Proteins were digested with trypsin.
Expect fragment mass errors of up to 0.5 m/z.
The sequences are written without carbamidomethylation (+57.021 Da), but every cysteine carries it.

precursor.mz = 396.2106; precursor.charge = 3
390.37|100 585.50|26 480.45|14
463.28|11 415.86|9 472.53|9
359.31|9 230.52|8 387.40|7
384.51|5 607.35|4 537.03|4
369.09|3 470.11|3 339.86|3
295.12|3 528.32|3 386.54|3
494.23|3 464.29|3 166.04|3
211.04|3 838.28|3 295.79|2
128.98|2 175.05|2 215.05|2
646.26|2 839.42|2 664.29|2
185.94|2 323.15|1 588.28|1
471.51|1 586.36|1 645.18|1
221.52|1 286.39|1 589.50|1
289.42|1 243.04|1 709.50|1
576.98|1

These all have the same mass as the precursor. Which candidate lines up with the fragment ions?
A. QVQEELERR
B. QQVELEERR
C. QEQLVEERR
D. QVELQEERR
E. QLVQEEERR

D fits best.

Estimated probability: 0.99
Labelled peaks:
* 390.37 = precursor-H2O+++
* 480.45 = y7++
* 415.86 = y6++
* 359.31 = y5++
* 470.11 = b4+
* 295.12 = y4++
* 166.04 = y2++
* 211.04 = b2-NH3+